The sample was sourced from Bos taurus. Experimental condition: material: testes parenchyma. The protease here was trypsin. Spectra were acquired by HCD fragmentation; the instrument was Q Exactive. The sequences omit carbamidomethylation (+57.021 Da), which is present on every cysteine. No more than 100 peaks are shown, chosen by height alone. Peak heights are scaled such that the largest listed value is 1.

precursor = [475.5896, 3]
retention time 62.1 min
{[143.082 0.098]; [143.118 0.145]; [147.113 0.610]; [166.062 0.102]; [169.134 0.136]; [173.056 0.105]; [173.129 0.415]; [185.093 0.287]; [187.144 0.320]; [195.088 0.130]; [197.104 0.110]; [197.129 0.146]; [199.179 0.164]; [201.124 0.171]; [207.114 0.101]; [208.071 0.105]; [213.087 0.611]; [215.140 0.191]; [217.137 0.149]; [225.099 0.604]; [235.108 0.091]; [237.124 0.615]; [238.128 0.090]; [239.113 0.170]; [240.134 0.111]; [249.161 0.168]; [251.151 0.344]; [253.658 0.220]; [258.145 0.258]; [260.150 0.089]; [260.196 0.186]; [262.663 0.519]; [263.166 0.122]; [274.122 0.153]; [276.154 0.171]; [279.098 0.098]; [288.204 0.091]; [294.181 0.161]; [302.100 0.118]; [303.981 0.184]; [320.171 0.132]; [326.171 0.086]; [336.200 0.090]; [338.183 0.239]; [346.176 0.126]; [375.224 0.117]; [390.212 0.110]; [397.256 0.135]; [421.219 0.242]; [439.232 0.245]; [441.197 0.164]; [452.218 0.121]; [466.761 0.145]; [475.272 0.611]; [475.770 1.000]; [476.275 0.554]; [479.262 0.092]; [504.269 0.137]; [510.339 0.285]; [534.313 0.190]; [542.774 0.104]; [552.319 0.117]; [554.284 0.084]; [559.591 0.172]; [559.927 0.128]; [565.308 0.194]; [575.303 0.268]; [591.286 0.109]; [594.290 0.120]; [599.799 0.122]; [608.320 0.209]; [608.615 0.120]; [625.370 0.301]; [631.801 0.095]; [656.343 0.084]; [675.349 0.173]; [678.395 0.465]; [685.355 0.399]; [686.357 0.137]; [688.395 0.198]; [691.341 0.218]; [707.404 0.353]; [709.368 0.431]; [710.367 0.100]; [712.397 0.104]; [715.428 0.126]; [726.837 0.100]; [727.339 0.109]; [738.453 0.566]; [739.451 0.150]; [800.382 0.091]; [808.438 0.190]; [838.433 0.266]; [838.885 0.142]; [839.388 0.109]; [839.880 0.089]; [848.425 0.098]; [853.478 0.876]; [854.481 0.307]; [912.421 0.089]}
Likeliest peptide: ILNGEWHLVSEK
Probability correct: 90%
Elemental formula: C65H101N17O19
Precursor mass error: +0.7 ppm
Backbone bonds with an ion: 6 of 11
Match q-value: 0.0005
Protein match: Coagulation factor V (F5, Q28107)
Ions assigned:
147.113 y1
199.179 a2
258.145 y2-H2O
276.154 y2
542.774 y9 2+
575.303 b10 2+
591.286 y10-NH3 2+
599.799 y10 2+
656.343 y11 2+
712.397 y6
Apparently also in the isolation window: AAVTAFWGK, charge 2, m/z 475.76; its peaks: b2 143.082, y3 390.212, y5 608.320, y6 709.368, y7 808.438